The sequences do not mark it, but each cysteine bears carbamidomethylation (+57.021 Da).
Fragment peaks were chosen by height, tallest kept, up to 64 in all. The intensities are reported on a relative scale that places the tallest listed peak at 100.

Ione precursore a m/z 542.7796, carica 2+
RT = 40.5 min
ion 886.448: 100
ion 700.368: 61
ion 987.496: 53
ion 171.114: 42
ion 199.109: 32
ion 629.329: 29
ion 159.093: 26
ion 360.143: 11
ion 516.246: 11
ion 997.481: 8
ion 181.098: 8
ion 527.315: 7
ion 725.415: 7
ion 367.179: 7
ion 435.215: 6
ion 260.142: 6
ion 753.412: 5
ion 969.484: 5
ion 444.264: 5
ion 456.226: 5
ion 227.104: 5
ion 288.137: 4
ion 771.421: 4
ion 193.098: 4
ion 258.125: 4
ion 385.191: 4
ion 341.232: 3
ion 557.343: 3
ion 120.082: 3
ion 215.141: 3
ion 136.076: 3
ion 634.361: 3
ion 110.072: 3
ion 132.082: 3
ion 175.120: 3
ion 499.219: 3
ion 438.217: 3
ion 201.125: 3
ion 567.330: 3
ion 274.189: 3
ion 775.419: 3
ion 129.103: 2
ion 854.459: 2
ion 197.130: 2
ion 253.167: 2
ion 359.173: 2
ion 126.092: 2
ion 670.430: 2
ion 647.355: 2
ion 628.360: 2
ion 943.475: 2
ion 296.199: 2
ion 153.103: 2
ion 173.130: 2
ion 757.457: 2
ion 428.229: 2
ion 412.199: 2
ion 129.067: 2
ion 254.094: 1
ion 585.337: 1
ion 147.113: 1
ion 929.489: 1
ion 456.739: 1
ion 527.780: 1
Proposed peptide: PTWALRPED, probability 0.99
Modified residues: none | Calculated monoisotopic mass: 1083.5349 Da | Error: +9.0 ppm | Matched intensity: 82% | Backbone bonds with an ion: 6 of 8 | Taxon: Homo sapiens
Identified fragments: y3 360.143, y4 516.246, y5 629.329, y6 700.368, y7 886.448, y8 987.496, b2 199.109, b3 385.191, b4 456.226, b6 725.415, y4-17 499.219, y7-17(2+) 435.215, y8-18 969.484, b2-18 181.098, b3-18 367.179, b4-18 438.217, a2 171.114, a4 428.229, int. PE 227.104, int. WA 258.125, int. TW-28 260.142, int. TW 288.137, int. ALR 341.232, int. TWA 359.173, int. WALR 527.315, W immonium 159.093

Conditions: This one is from Homo sapiens. Precursors were fragmented using HCD.